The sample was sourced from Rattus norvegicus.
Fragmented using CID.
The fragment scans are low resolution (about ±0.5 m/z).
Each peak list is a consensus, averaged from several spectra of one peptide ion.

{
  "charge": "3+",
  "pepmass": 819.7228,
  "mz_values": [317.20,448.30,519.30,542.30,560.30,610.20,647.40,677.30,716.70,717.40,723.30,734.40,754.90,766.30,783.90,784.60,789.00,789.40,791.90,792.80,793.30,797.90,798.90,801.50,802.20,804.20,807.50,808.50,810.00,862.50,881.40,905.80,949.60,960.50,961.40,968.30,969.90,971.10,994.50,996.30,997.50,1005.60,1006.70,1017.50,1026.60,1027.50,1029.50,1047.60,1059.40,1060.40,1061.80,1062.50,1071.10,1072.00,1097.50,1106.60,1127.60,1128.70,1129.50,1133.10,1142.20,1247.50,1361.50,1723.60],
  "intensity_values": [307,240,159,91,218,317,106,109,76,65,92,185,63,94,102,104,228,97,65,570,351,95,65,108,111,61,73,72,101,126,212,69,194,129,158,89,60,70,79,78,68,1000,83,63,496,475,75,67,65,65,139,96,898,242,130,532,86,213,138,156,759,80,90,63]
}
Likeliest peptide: AC(cam)GASLPENFSISEIFSQAMAAR
Estimated confidence: 0.99
Other contenders: none in contention
Molecular formula: C105H165N29O35S2
Calculated mass: 2456.1464 Da
Species: Rattus norvegicus
Order not shown by the fragments: A1-L6, P7-F10, S11-I12, S13-E14
Fragment ions: y3 at 317.20; y4 at 448.30; y5 at 519.30; b6-H2O at 542.30; b6 at 560.30; y6 at 647.40; y7-NH3 at 717.40; b14-H2O(2+) at 723.30; y7 at 734.40; b15(2+) at 789.00; b16(2+) at 862.50; y8 at 881.40; b17(2+) at 905.80; y17(2+) at 949.60; b18(2+) at 969.90; y9 at 994.50; b19(2+) at 1005.60; b10-H2O at 1029.50; b10 at 1047.60; b20(2+) at 1071.10; b21-H2O(2+) at 1097.50; b21(2+) at 1106.60; b22-H2O(2+) at 1133.10; b22(2+) at 1142.20; b12 at 1247.50